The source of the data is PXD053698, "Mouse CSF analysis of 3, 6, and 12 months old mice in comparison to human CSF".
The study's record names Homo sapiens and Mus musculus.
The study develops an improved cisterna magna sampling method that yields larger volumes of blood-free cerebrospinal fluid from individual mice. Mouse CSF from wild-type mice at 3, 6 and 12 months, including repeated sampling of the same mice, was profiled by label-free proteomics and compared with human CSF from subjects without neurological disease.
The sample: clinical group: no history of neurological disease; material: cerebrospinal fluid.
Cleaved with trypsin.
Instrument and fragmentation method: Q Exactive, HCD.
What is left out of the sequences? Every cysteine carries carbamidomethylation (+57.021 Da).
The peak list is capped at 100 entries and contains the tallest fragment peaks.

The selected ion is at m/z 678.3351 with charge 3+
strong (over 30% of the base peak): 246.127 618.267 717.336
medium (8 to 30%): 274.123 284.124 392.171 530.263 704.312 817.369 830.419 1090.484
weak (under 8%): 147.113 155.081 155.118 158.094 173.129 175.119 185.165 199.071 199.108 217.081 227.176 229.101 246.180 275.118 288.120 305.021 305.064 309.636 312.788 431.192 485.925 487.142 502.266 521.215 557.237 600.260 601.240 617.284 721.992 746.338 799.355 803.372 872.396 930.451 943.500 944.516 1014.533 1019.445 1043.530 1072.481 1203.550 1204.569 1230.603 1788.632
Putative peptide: CLPGEFVSEALLVPEGCR (0.99)
Elemental formula: C88H141N23O28S2
Explained intensity: 81%
Ions assigned: y1+ (175.119); y3+ (392.171); y4+ (521.215); y5+ (618.267); y5++ (309.636); y6+ (717.336); y7+ (830.419); y8+ (943.500); y9+ (1014.533); y11+ (1230.603); b2+ (274.123); b5+ (557.237); b6+ (704.312); b7+ (803.372); b9+ (1019.445); b10+ (1090.484); b11+ (1203.550); y1-NH3+ (158.094); y5-H2O+ (600.260); y5-NH3+ (601.240); b8-H2O+ (872.396); b10-H2O+ (1072.481); a2+ (246.127); int PG (155.081); int SE-H2O (199.071); int SE (217.081); int LL (227.176); int PGE (284.124); int SEA (288.120); int PGEF (431.192); int PGEFV (530.263)